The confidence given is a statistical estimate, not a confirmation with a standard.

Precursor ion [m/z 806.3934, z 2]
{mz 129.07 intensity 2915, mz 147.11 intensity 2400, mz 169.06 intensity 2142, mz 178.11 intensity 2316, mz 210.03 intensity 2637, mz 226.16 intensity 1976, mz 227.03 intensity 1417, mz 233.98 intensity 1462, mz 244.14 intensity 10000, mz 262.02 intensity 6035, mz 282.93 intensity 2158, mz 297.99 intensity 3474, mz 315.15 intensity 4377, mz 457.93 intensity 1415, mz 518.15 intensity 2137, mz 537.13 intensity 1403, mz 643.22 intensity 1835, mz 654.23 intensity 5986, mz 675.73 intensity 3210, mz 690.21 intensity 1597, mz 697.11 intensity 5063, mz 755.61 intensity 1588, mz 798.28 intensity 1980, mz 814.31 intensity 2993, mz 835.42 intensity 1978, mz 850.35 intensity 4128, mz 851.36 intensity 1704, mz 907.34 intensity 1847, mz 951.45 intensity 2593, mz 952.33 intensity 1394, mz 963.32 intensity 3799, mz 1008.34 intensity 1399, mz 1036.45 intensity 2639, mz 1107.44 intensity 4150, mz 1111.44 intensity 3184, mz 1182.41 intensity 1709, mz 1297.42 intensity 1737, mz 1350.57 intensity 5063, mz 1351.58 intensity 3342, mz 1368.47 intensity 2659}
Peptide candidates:
#1 KDYELLC[Carbamidomethyl]GDNTRK [99%]
Modified residues: carbamidomethylation on C7
Elemental formula: C67H110N20O24S
Monoisotopic mass: 1610.7723 Da
Matched intensity: 33%
Backbone bonds with an ion: 5 of 12
Stretches of unproven order: K1-D2, Y3-L5, G8-R12
Peak identities:
y1-H2O	129.07
y1	147.11
b2-H2O	226.16
b2	244.14
y4 or b4-H2O	518.15
y6	690.21
parent-NH3^2+	798.28
y7	850.35
y7 isotope	851.36
a8	951.45
y8	963.32
y11	1368.47

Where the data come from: Enzyme used for proteolysis: trypsin. Fragmentation | HCD. Fragment m/z values are accurate only to about 0.5.